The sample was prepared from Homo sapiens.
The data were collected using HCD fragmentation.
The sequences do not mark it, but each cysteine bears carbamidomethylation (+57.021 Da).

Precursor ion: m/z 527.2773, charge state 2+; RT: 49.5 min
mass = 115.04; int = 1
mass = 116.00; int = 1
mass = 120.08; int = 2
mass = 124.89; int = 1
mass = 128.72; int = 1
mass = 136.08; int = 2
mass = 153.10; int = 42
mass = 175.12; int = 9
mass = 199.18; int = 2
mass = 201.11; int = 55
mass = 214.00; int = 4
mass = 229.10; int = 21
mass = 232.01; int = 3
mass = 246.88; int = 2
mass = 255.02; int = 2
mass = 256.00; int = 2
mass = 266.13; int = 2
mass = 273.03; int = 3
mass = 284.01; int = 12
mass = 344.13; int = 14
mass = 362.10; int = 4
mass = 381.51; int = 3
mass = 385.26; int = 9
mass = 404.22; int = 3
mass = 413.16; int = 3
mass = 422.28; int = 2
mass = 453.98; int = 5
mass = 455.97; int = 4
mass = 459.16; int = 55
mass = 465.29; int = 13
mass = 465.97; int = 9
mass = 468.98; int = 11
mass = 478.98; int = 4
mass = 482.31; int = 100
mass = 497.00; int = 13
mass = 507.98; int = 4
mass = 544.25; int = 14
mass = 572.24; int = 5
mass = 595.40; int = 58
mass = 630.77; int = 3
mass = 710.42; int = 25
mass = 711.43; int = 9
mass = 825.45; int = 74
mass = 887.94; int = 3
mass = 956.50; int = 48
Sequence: PMDDIPPLR
Assignment confidence: 99%
Modifications: none
Chemical formula: C46H76N12O14S
Theoretical neutral mass: 1052.5325 Da
Protein match: Mucin-15 (MUC15, Q8N387)
Location: 323-331
Neutral mass: 1052.540 Da
Residues the ladder does not order: P7-L8
Labelled peaks:
mass = 115.04; int = 1; assignment = unknown
mass = 116.00; int = 1; assignment = unknown
mass = 120.08; int = 2; assignment = unknown
mass = 124.89; int = 1; assignment = unknown
mass = 128.72; int = 1; assignment = unknown
mass = 136.08; int = 2; assignment = unknown
mass = 153.10; int = 42; assignment = unknown
mass = 175.12; int = 9; assignment = y1
mass = 199.18; int = 2; assignment = unknown
mass = 201.11; int = 55; assignment = a2
mass = 214.00; int = 4; assignment = unknown
mass = 229.10; int = 21; assignment = b2
mass = 232.01; int = 3; assignment = unknown
mass = 246.88; int = 2; assignment = unknown
mass = 255.02; int = 2; assignment = unknown
mass = 256.00; int = 2; assignment = unknown
mass = 266.13; int = 2; assignment = unknown
mass = 273.03; int = 3; assignment = unknown
mass = 284.01; int = 12; assignment = unknown
mass = 344.13; int = 14; assignment = b3
mass = 362.10; int = 4; assignment = int(MDD)
mass = 381.51; int = 3; assignment = unknown
mass = 385.26; int = 9; assignment = y3
mass = 404.22; int = 3; assignment = y7-H2O++
mass = 413.16; int = 3; assignment = unknown
mass = 422.28; int = 2; assignment = unknown
mass = 453.98; int = 5; assignment = unknown
mass = 455.97; int = 4; assignment = unknown
mass = 459.16; int = 55; assignment = b4
mass = 465.29; int = 13; assignment = y4-NH3
mass = 465.97; int = 9; assignment = unknown
mass = 468.98; int = 11; assignment = unknown
mass = 478.98; int = 4; assignment = unknown
mass = 482.31; int = 100; assignment = y4
mass = 497.00; int = 13; assignment = unknown
mass = 507.98; int = 4; assignment = unknown
mass = 544.25; int = 14; assignment = a5
mass = 572.24; int = 5; assignment = b5
mass = 595.40; int = 58; assignment = y5
mass = 630.77; int = 3; assignment = unknown
mass = 710.42; int = 25; assignment = y6
mass = 711.43; int = 9; assignment = unknown
mass = 825.45; int = 74; assignment = y7
mass = 887.94; int = 3; assignment = unknown
mass = 956.50; int = 48; assignment = y8